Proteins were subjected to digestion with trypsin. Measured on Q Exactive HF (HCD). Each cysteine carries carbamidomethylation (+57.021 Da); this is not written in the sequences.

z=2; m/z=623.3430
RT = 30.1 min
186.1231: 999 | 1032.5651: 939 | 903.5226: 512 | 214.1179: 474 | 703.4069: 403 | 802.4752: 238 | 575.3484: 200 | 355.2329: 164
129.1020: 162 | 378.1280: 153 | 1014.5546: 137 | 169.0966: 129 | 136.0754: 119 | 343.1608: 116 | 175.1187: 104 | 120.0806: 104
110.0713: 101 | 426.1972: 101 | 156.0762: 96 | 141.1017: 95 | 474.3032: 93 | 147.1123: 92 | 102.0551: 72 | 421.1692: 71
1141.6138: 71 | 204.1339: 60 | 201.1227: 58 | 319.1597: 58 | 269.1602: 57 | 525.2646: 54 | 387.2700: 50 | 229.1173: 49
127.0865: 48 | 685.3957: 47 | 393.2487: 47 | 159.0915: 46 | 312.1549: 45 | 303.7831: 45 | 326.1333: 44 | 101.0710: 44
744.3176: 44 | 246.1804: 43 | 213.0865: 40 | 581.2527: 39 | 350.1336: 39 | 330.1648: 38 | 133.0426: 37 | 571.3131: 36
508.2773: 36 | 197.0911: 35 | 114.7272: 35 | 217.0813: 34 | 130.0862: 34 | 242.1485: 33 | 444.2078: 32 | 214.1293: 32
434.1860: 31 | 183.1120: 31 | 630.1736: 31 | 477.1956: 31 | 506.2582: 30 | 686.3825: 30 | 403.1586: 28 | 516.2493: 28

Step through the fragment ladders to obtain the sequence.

Taking the precursor at m/z 623.3430 with its charge of 2+, we get a neutral mass of 1244.671 Da.

With water plus a proton (19.018) as the starting point, the y ladder from the C-terminus reads:
y1 175.1187: +156.1009 = R
y3 387.2700: +212.1513 = possibly L/I + V
y4 474.3032: +87.0332 = S
y5 575.3484: +101.0452 = T
y6 703.4069: +128.0585 = Q
y7 802.4752: +99.0683 = V
y8 903.5226: +101.0474 = T
y9 1032.5651: +129.0425 = E
How far from the last y ion to MH+? 213.11 = possibly G + R, or N + V

b series, N-terminal end first, starting from the mass of a proton (1.007):
b2 214.1179: +213.1106 = possibly G + R, or N + V
b3 343.1608: +129.0429 = E
b4 444.2078: +101.0470 = T

These steps get as far as [gap 213.1106]ETVQTS[gap 212.1513]R, leaving the gaps open.

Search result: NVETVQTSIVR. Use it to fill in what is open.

- NV: calculated 213.111, observed 213.1106
- IV: calculated 212.152, observed 212.1513
Whole peptide: calculated 1244.672 Da, measured 1244.671.

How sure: near certain, 99%
Identified fragments: imm Q = 101.0710 | imm E = 102.0551 | y1 = 175.1187 | internal TV-H2O = 183.1120 | a2 = 186.1231 | b2-NH3 = 197.0911 | internal TV = 201.1227 | b2 = 214.1179 | internal VE = 229.1173 | internal VET-H2O = 312.1549 | b3-NH3 = 326.1333 | internal VET = 330.1648 | b3 = 343.1608 | y3 = 387.2700 | b4-H2O = 426.1972 | b4 = 444.2078 | y4 = 474.3032 | y9-NH3²⁺ = 508.2773 | b5-H2O = 525.2646 | y5 = 575.3484 | y6-H2O = 685.3957 | y6-NH3 = 686.3825 | y6 = 703.4069 | y7 = 802.4752 | y8 = 903.5226 | y9-H2O = 1014.5546 | y9 = 1032.5651